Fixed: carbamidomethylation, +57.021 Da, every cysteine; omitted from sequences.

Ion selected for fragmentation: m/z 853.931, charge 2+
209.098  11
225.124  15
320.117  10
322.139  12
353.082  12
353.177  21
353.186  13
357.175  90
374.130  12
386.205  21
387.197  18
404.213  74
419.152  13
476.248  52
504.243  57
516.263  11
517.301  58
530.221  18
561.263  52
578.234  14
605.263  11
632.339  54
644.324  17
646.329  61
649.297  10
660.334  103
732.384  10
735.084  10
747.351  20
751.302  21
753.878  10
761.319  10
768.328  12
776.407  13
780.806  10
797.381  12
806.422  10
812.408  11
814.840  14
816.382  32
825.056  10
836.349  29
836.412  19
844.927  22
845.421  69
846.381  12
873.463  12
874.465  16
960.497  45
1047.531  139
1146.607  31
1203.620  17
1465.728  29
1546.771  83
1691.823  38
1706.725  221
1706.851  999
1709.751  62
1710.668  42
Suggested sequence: LQDFGVSSVQEIQEK (prob. 99%)
Calculated monoisotopic mass: 1705.8523 Da; Intensity explained: 70%; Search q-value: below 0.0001; Protein match: Uncharacterized protein (Amuc_1230, B2URH0); Organism: Akkermansia muciniphila; Residues whose order the peaks leave open: V9-Q10, Q13-K15
Peak identities: b2-NH3+ 225.124, b3+ 357.175, y3-H2O+ 386.205, y3+ 404.213, a4+ 476.248, b4+ 504.243, y4+ 517.301, b5+ 561.263, a6+ 632.339, y5+ 646.329, b6+ 660.334, y14++ 797.381, b8-H2O+ 816.382, parent-H2O++ 844.927, parent-NH3++ 845.421, y7+ 873.463, y8+ 960.497, y9+ 1047.531, y10+ 1146.607, y11+ 1203.620, y13+ 1465.728, parent+ 1706.851

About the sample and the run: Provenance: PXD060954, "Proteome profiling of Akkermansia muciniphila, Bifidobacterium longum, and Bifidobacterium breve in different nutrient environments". Organism: Akkermansia muciniphila ATCC BAA-835. Conditions of this sample: strain: ATCC BAA-835; treatment: monoculture; medium: BHI base medium; material: cell pellet; time: 24 h. Proteolysis: trypsin. Mass spectrometer used: timsTOF Pro.